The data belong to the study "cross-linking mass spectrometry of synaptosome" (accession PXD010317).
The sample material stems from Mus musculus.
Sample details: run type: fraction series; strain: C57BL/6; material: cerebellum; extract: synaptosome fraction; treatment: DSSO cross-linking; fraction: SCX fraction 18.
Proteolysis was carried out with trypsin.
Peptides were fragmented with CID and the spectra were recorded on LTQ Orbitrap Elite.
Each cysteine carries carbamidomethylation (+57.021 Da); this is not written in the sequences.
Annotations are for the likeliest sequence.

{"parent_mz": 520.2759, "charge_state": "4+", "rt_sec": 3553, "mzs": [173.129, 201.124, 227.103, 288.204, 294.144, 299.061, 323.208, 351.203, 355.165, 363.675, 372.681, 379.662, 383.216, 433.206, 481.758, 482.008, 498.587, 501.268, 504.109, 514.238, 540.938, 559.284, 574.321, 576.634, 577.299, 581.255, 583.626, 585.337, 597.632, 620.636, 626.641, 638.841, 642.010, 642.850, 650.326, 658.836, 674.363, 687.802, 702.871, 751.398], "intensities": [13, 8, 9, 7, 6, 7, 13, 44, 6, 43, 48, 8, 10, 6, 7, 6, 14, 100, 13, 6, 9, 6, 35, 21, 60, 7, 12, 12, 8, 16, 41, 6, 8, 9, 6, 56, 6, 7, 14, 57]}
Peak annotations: {"501.268": "y(14)^3+", "577.299": "b(6)", "751.398": "y(14)^2+", "351.203": "b(4)", "574.321": "y(10)^2+", "576.634": "y(16)^3+", "702.871": "y(13)^2+", "498.587": "b(15)^3+", "323.208": "a(4)", "585.337": "y(5)", "383.216": "y(10)^3+", "227.103": "int PE", "642.010": "y(18)^3+", "597.632": "b(18)^3+", "481.758": "y(18)^4+", "288.204": "y(2)", "581.255": "int PEPGAE", "482.008": "y(18)^4+ isotope", "638.841": "y(11)^2+", "559.284": "b(6)-18"}
Suggested sequence: PGPVPEPGAEPHRATPAELR
Reliability: very likely, 90%
Modifications: none
Molecular formula: C91H144N28O28
Precursor mass error: +1.9 ppm
Backbone bonds with an ion: 8 of 19